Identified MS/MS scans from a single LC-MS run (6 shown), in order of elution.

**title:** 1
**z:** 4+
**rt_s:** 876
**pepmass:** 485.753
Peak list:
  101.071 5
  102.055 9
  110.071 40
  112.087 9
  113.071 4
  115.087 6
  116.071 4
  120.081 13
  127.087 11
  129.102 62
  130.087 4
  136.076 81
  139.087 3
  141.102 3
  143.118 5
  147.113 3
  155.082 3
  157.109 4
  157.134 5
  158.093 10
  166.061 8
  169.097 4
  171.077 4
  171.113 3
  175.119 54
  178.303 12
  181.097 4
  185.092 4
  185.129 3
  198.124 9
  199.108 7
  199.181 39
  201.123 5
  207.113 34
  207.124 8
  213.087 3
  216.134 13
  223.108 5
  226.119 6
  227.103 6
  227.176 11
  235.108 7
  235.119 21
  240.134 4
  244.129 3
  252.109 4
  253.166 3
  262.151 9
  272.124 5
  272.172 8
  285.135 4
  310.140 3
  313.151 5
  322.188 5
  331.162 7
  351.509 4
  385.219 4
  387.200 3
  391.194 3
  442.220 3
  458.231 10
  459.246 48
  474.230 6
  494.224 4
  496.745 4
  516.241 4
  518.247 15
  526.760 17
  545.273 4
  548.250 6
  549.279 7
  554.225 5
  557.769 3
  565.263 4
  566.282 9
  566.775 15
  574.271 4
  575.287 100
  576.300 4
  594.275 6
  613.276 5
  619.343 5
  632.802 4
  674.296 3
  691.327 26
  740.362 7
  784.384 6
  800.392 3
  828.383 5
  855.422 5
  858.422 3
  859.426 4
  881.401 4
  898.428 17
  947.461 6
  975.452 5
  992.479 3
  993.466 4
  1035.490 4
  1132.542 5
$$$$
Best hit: IIAYSKDPHNARDHFR
Reliability: 0.99
Competing matches: none found
Modifications: none
Cleavages seen: 11 of 15
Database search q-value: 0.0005
Order not shown by the fragments: A3-Y4, S5-K6, N10-A11
Peak labels: Imm-H = 110.071; Imm-R-NH3 = 112.087; Imm-F = 120.081; Imm-Y = 136.076; y1-H2O = 157.109; internal IA-CO = 157.134; y1-NH3 = 158.093; y1 = 175.119; internal DP-CO = 185.092; internal IA = 185.129; internal SK-H2O = 198.124; a2 = 199.181; internal AY-CO = 207.113; internal PH-CO = 207.124; internal DP = 213.087; internal SK = 216.134; b2 = 227.176; internal AY = 235.108; internal PH = 235.119; y5³⁺ = 244.129; internal HN = 252.109; internal HF = 285.135; internal SKD-H2O = 313.151; y2 = 322.188; internal SKD = 331.162; y8³⁺ = 351.509; y3-NH3 = 442.220; y7²⁺ = 458.231; y3 = 459.246; internal YSKD = 494.224; y8-NH3²⁺ = 518.247; y8²⁺ = 526.760; y9-H2O²⁺ = 566.282; y9-NH3²⁺ = 566.775; y4 = 574.271; y9²⁺ = 575.287; internal PHNAR = 576.300; y10²⁺ = 632.802; internal PHNARD = 691.327; y12²⁺ = 740.362; y6-NH3 = 784.384; y7-NH3 = 898.428; y8-NH3 = 1035.490; y9-NH3 = 1132.542

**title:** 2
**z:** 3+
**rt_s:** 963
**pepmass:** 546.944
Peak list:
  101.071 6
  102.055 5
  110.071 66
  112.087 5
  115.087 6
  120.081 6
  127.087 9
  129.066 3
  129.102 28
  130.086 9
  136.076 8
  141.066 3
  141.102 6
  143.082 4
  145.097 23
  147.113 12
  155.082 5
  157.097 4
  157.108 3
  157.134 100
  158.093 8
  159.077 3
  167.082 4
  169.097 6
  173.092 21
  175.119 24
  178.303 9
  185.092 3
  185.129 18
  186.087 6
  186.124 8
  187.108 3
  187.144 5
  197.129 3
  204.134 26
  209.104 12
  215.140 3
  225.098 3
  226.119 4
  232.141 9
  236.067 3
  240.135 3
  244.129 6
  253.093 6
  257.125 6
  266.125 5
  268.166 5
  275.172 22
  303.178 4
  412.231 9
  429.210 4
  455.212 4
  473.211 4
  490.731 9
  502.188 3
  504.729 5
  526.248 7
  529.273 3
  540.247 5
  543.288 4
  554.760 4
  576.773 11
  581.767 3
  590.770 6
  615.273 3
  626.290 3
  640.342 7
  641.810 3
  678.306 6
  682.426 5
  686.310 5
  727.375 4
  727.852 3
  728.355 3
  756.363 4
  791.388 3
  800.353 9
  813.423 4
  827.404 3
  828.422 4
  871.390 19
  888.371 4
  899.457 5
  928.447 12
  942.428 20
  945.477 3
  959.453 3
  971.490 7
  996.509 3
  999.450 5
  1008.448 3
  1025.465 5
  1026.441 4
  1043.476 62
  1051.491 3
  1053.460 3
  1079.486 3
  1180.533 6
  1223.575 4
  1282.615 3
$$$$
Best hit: AITAANAIRDDDHAGK
Reliability: 0.90
Competing matches: none found
Modifications: none
Cleavages seen: 6 of 15
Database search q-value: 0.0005
Order not shown by the fragments: A1-I2, T3-A4, A5-D12
Peak labels: Imm-H = 110.071; Imm-R-NH3 = 112.087; y1-H2O = 129.102; y1-NH3 = 130.086; y1 = 147.113; a2 = 157.134; b2 = 185.129; y2-H2O = 186.124; y2-NH3 = 187.108; y2 = 204.134; internal TAA-H2O = 226.119; internal TAA = 244.129; internal AAN = 257.125; internal HAG = 266.125; b3-H2O = 268.166; y3 = 275.172; y4 = 412.231; internal RDDD = 502.188; y12²⁺ = 641.810; y14²⁺ = 727.852; y14²⁺ M+1 = 728.355; y12 = 1282.615

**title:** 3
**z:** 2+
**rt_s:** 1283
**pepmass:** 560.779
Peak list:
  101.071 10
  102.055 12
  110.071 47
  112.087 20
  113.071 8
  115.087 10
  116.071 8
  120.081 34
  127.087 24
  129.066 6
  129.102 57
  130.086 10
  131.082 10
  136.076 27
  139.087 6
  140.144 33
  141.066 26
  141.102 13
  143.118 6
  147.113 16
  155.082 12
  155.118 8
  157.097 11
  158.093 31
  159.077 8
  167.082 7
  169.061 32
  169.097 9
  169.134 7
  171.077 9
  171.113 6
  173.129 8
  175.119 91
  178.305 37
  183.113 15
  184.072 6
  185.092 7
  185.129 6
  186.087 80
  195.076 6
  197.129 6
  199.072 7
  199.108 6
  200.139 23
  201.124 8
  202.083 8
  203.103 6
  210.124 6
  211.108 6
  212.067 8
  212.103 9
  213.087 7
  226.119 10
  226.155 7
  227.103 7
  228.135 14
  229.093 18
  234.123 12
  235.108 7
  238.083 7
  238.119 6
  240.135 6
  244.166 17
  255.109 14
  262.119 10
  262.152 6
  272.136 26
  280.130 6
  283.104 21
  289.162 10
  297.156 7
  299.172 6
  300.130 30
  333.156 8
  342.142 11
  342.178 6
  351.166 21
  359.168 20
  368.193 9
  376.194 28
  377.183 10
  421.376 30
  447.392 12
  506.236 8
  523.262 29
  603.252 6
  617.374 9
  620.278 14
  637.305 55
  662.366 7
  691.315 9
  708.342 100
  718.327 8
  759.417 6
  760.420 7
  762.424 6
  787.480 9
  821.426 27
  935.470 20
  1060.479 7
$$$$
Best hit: ANNLANFSNR
Reliability: 0.99
Competing matches: none found
Modifications: none
Cleavages seen: 8 of 9
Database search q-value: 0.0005
Order not shown by the fragments: A1-N2
Peak labels: Imm-R-NH3 = 112.087; Imm-F = 120.081; a2 = 158.093; b2-NH3 = 169.061; y1 = 175.119; internal SN-H2O = 184.072; internal LA = 185.129; b2 = 186.087; internal NL-CO = 200.139; internal SN = 202.083; internal NL = 228.135; internal NN = 229.093; internal NF-CO = 234.123; internal FS = 235.108; internal NF = 262.119; a3 = 272.136; b3-NH3 = 283.104; y2 = 289.162; internal NLA = 299.172; b3 = 300.130; internal ANF = 333.156; internal NNL = 342.178; y3-NH3 = 359.168; y3 = 376.194; y4-NH3 = 506.236; y4 = 523.262; y5-NH3 = 620.278; y5 = 637.305; y6-NH3 = 691.315; y6 = 708.342; y7 = 821.426; y8 = 935.470

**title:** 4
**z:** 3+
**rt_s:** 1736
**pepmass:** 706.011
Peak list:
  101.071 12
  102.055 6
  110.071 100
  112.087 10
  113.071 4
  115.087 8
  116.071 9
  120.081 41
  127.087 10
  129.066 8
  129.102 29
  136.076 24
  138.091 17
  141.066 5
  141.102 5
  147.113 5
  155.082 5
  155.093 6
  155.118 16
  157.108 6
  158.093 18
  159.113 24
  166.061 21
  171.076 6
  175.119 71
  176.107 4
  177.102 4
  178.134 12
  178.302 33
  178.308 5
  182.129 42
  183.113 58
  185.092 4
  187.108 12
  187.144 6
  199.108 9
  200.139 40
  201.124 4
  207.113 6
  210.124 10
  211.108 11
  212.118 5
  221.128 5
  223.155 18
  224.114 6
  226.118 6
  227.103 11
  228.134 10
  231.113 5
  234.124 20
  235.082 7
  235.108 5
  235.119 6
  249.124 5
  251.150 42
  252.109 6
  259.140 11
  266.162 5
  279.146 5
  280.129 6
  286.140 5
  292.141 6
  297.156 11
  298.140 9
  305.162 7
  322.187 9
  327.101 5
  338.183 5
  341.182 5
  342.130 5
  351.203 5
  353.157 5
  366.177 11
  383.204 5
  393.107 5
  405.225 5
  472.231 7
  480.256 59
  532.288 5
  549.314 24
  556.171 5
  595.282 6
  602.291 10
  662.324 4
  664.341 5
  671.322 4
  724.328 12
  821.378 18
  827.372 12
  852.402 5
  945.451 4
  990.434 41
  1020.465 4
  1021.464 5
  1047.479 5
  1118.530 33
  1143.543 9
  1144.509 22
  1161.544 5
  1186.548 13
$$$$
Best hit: QVSVFTNHPERPEDGFTR
Reliability: 0.90
Competing matches: none found
Modifications: none
Cleavages seen: 8 of 17
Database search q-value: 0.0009
Order not shown by the fragments: Q1-V2, S3-H8, P9-R11, F16-T17
Peak labels: a1 = 101.071; Imm-E = 102.055; Imm-H = 110.071; Imm-R-NH3 = 112.087; Imm-F = 120.081; y1-H2O = 157.108; y1-NH3 = 158.093; y1 = 175.119; a2 = 200.139; b2-H2O = 210.124; b2-NH3 = 211.108; y3²⁺ = 212.118; b2 = 228.134; y2-NH3 = 259.140; b3-H2O = 297.156; internal PED = 342.130; internal TNH = 353.157; internal PER = 383.204; y3-H2O = 405.225; y4 = 480.256; y5 = 595.282; y10²⁺ = 602.291; y6 = 724.328; y7 = 821.378; y10-NH3 = 1186.548

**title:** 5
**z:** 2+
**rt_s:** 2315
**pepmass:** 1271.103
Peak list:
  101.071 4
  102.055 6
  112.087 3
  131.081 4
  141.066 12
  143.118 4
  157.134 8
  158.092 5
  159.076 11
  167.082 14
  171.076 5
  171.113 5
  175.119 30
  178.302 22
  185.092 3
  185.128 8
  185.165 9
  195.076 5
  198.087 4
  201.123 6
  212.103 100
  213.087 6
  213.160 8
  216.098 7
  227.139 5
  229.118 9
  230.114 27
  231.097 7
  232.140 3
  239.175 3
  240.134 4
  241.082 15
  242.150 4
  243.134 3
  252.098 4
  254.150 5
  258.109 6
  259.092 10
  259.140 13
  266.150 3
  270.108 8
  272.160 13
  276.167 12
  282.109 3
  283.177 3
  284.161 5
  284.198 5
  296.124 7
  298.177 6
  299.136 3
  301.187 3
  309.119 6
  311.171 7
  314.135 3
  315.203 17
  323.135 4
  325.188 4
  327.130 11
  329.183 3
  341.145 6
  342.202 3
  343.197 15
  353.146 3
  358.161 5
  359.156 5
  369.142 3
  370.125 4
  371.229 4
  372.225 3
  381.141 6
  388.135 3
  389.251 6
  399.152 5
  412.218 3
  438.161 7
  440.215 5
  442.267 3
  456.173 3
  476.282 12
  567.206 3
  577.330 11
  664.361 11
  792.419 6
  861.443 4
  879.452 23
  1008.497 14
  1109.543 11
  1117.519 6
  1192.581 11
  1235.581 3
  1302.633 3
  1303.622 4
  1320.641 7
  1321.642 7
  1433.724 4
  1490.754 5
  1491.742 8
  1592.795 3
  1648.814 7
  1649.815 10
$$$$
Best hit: ASALVEEEGTGLQM[+15.9949]TESQSTSITR
Reliability: 0.99
Competing matches: none found
Modifications: oxidation on M14
Cleavages seen: 15 of 23
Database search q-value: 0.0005
Order not shown by the fragments: E6-M14
Peak labels: Imm-Q = 101.071; Imm-E = 102.055; Imm-R-NH3 = 112.087; a2 = 131.081; b2-H2O = 141.066; internal GL-CO = 143.118; internal AL-CO = 157.134; y1-NH3 = 158.092; b2 = 159.076; internal GL = 171.113; y1 = 175.119; internal AL = 185.128; internal LV-CO = 185.165; internal SQ-H2O = 198.087; internal SI = 201.123; b3-H2O = 212.103; internal TE-H2O = 213.087; internal LV = 213.160; internal SQ = 216.098; internal VE = 229.118; b3 = 230.114; internal TE = 231.097; internal EE-H2O = 241.082; internal LQ = 242.150; internal SAL-H2O = 254.150; internal EE = 259.092; y2-NH3 = 259.140; internal SAL = 272.160; y2 = 276.167; internal ALV = 284.198; a4 = 315.203; b4-H2O = 325.188; internal GTGL = 329.183; internal LVE = 342.202; b4 = 343.197; internal VEE = 358.161; internal EEE-H2O = 370.125; internal SALV = 371.229; y3-NH3 = 372.225; internal EEE = 388.135; y3 = 389.251; b5 = 442.267; y4 = 476.282; y5 = 577.330; y6 = 664.361; y7 = 792.419; y8-H2O = 861.443; y8 = 879.452; y9 = 1008.497; y10 = 1109.543; y11-CH4SO = 1192.581; y23²⁺ = 1235.581; y12-CH4SO = 1320.641; y12-CH4SO M+1 = 1321.642; y13-CH4SO = 1433.724; y14-CH4SO = 1490.754; y16-CH4SO = 1648.814; y16-CH4SO M+1 = 1649.815

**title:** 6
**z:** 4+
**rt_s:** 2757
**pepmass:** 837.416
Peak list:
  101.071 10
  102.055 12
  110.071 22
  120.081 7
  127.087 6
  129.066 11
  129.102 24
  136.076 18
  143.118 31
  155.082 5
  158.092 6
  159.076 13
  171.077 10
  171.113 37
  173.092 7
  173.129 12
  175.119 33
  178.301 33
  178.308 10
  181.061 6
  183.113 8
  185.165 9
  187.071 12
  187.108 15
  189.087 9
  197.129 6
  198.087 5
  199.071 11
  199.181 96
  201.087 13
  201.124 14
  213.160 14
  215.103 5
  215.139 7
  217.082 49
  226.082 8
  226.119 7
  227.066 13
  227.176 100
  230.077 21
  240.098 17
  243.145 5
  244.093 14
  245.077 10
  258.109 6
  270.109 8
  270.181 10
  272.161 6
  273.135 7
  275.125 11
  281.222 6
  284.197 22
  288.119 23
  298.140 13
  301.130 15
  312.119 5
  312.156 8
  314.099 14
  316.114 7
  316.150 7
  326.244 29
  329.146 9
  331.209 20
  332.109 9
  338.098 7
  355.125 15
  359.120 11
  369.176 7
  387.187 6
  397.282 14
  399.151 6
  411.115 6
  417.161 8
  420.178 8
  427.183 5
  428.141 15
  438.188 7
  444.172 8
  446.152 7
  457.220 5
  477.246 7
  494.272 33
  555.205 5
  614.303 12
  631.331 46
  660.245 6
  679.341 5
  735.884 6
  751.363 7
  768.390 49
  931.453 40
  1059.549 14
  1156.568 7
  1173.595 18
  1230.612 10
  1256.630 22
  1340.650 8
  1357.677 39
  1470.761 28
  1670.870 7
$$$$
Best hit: LLVAVTDAEQDVNDESIITM[+15.9949]NKYHHYGVR
Reliability: 0.90
Competing matches: none found
Modifications: oxidation on M20
Cleavages seen: 11 of 28
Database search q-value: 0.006
Order not shown by the fragments: V5-M20, G27-V28
Peak labels: Imm-Q = 101.071; Imm-E = 102.055; Imm-H = 110.071; Imm-Y = 136.076; y1-NH3 = 158.092; y1 = 175.119; a2 = 199.181; b2 = 227.176; internal TDA-H2O = 270.109; internal VAV = 270.181; internal AVT = 272.161; internal LVA = 284.197; internal TDA = 288.119; internal VTD-H2O = 298.140; internal DES-H2O = 314.099; internal DAE = 316.114; internal VTD = 316.150; b3 = 326.244; internal AEQ = 329.146; y3 = 331.209; internal DES = 332.109; internal NDE = 359.120; internal AVTD = 387.187; b4 = 397.282; internal TDAE = 417.161; internal YHH = 438.188; internal DAEQ = 444.172; internal NDES = 446.152; internal HYGV = 457.220; y4-NH3 = 477.246; y4 = 494.272; y5-NH3 = 614.303; y5 = 631.331; y6-NH3 = 751.363; y6 = 768.390; y7 = 931.453; y8 = 1059.549; y9-NH3 = 1156.568; y9 = 1173.595; y10-CH4SO = 1256.630; y11-CH4SO = 1357.677; y12-CH4SO = 1470.761; y14-CH4SO = 1670.870

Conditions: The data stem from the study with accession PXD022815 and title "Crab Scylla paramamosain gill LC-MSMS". The sample was prepared from Scylla paramamosain. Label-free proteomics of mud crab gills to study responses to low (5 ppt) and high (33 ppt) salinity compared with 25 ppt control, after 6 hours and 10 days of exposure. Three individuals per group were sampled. The protease here was trypsin. Instrument = Orbitrap Fusion Lumos; fragmentation = HCD.